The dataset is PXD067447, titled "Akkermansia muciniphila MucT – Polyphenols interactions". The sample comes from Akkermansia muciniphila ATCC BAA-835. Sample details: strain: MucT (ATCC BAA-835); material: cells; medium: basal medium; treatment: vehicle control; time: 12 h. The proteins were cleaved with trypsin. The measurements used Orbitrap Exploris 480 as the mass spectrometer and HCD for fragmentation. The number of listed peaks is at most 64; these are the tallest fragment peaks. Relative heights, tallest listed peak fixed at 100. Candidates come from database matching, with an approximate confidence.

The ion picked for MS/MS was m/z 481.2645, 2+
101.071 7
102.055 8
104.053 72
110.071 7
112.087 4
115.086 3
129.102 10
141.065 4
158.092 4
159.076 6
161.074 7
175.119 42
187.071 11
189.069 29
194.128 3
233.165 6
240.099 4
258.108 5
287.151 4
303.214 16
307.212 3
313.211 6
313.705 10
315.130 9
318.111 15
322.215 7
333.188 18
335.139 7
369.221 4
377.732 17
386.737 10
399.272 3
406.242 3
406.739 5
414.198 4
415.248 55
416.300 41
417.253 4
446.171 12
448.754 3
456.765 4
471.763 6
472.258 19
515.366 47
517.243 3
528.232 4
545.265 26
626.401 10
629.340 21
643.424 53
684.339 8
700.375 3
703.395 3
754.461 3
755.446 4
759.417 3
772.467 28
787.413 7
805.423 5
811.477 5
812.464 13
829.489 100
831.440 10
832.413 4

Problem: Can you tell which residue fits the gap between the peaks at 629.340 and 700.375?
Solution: The step is 71.035; alanine (A) has residue mass 71.037 and matches it.

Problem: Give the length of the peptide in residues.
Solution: Peptide length = 8 residues.

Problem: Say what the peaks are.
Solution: imm(R-NH3) 112.09; y1-NH3 158.09; y1 175.12; a2 233.17; y3 333.19; b3 417.25; p-H2O 2+ 472.26; y5-NH3 528.23; y5 545.27; b5 629.34; y6-NH3 684.34; b6 700.38; a7 759.42; b7 787.41

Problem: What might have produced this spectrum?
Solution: IFRPDASR, probability 98%

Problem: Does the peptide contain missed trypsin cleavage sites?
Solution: None present.

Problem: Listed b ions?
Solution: b3, b5, b6 and b7.